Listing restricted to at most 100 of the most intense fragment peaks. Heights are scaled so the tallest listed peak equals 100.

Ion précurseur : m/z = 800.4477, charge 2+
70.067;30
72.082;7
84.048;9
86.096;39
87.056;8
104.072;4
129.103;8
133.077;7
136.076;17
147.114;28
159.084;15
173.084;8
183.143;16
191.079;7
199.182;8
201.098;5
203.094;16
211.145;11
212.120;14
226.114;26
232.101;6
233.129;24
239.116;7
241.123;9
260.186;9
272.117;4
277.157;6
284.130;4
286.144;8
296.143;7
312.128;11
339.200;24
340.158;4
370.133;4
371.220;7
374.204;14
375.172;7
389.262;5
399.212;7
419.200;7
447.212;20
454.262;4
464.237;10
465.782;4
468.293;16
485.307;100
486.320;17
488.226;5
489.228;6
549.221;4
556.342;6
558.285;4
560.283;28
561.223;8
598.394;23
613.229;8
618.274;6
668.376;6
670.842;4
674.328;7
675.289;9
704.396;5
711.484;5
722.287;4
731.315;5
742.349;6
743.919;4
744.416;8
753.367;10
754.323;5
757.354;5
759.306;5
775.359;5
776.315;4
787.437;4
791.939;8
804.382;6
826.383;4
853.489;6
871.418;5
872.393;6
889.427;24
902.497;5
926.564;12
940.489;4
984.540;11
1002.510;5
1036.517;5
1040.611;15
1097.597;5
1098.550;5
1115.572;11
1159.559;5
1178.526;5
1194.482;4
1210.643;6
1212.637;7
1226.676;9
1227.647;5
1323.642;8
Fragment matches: 147.114 y1, 485.307 y4, 598.394 y5, 711.484 y6, 926.564 y8, 1040.611 y9, 1226.676 y10, 743.919 y12++, 211.145 b2, 374.204 b3, 560.283 b4, 674.328 b5, 889.427 b7, 1002.510 b8, 1115.572 b9, 1212.637 b10, 129.103 y1-H2O, 371.220 y3-NH3, 468.293 y4-NH3, 871.418 b7-H2O, 872.393 b7-NH3, 1097.597 b9-H2O, 1098.550 b9-NH3, 1323.642 b11-NH3, 183.143 a2, 791.939 prec-NH3++, 339.200 internal IPQ, 675.289 internal PYWNN, 70.067 immonium P, 86.096 immonium L/I, 87.056 immonium N, 136.076 immonium Y
Candidate sequences:
1) LPYWNNTIIPQLK (prob. 99%)
PTMs: none; Formula: C77H118N18O19; Monoisotopic mass: 1598.8821 Da; Precursor error: -0.8 ppm; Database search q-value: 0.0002; Source protein: Phosphoglycerate mutase (PGAM2, A0A7M7RBA5); Protein positions: 165-177; Precursor neutral mass: 1598.881 Da

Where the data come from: Species: Apis mellifera. The sample was digested using trypsin.